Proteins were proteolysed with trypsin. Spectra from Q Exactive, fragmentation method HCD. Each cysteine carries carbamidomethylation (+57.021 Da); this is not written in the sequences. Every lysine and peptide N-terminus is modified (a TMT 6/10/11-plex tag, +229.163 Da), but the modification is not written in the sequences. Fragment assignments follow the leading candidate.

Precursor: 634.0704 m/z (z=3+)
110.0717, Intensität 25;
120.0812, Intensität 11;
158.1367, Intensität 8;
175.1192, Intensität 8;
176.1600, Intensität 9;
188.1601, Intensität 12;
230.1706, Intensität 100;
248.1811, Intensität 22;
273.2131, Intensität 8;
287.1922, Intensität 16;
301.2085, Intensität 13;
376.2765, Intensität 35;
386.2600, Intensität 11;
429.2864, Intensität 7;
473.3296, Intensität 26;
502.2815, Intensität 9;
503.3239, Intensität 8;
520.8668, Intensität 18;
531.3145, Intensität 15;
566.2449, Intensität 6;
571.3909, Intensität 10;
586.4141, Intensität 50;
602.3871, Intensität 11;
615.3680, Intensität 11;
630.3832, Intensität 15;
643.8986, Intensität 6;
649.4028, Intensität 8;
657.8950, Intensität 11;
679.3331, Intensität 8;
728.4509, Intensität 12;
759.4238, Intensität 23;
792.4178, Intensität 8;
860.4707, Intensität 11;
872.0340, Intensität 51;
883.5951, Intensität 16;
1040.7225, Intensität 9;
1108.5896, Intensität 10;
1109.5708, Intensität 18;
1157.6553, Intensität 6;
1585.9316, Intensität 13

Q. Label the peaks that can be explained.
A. 376.2765 y1+ +K | 586.4141 y3+ +PI | 1040.7225 y5+ +PK | 520.8668 y5++ | 571.3909 y6++ +T | 287.1922 b1+ +G | 531.3145 b3+ +PF | 630.3832 b4+ +V | 759.4238 b5+ +E | 860.4707 b6+ +T | 657.8950 b8++ +PK | 503.3239 a3+ | 602.3871 a4+ | 120.0812 imm(F) | 230.1706 cleaved tag

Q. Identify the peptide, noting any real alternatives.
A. GPFVETPKPIK
ID confidence: firm

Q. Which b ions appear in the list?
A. b1, b3, b4, b5, b6 and b8.

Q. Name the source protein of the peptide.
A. Titin (TTN, Q8WZ42), residues 18319 to 18329.